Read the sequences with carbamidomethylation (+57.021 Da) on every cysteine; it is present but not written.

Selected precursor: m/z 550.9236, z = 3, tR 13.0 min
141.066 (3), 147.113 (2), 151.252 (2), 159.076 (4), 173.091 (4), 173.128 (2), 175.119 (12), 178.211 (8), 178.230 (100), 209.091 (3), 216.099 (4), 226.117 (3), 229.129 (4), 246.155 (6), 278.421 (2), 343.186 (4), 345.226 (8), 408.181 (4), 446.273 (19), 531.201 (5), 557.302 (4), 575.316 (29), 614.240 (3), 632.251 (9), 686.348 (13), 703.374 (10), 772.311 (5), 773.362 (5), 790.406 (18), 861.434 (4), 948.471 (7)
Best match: DKDGDTASASQETVAR (99%)
PTMs: none | Precursor mass error: -0.2 ppm | Bonds covered: 11 of 15 | Residues whose order the peaks leave open: D1-D5
Fragment matches: y5 575.316 | y4 446.273 | y7 790.406 | y6-NH3 686.348 | y1 175.119 | y6 703.374 | b6 632.251 | y3 345.226 | y9 948.471 | y2 246.155 | b8-H2O 772.311 | b5 531.201 | y8 861.434 | y5-H2O 557.302 | y6-H2O^2 343.186 | int AS 159.076 | int TA 173.091 | y2-NH3 229.129 | int SQ 216.099 | b6-H2O 614.240 | int AS-H2O 141.066 | b2-H2O 226.117

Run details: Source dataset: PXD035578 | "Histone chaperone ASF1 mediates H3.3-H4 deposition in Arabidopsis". Sample: Arabidopsis thaliana. The study asks whether the Arabidopsis histone chaperone ASF1 works with the HIRA (H3.3) or CAF-1 (H3.1) deposition pathway. Immunoprecipitation-mass spectrometry of tagged ASF1A and ASF1B from inflorescences identified interacting proteins, alongside genetic, chromatin and transcriptomic analyses of asf1 mutants. Experimental condition: strain: Col-0; method: IP-MS, 140 min gradient, Orbitrap. Proteolysis: trypsin. Frag. method: HCD.